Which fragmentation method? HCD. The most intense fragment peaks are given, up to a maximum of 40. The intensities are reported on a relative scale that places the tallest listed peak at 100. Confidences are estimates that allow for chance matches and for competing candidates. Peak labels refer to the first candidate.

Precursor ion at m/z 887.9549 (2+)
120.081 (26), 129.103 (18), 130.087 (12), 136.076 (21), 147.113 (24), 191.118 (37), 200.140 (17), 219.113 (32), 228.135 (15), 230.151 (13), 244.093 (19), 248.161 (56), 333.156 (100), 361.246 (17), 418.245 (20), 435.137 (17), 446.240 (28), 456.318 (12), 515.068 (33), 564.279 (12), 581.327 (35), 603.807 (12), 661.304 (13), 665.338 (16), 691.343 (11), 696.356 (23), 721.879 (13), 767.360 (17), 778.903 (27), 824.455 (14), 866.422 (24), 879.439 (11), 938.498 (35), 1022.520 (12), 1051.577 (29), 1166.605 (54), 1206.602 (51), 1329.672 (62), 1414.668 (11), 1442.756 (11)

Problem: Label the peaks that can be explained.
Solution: y1+ +K (147.11) | y2+ +T (248.16) | y3+ +I (361.25) | y5+ +GY (581.33) | y6+ +D (696.36) | y7+ +K (824.46) | y8+ +N (938.50) | y9+ +I (1051.58) | y10+ +D (1166.61) | y11+ +Y (1329.67) | y11++ (665.34) | y12+ +L (1442.76) | y12++ (721.88) | y13++ +N (778.90) | b2+ +AF (219.11) | b3+ +N (333.16) | b4+ +L (446.24) | b12+ (1414.67) | y1-H2O+ (129.10) | y1-NH3+ (130.09) | y2-H2O+ (230.15) | a2+ (191.12) | a4+ (418.25) | precursor-NH3++ (879.44) | internal NL-CO (200.14) | internal NL (228.14) | imm(F) (120.08) | imm(Y) (136.08)

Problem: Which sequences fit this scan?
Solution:
1. AFNLYDINKDGYITK | confident

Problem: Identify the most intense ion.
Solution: The annotation at m/z 333.156 is b3+, which stands for the first 3 residues (AFN), charge 1+.

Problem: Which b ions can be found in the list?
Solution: b2, b3, b4 and b12.

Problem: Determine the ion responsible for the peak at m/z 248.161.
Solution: m/z 248.161: y2+, the last 2 residues (TK), charge 1+.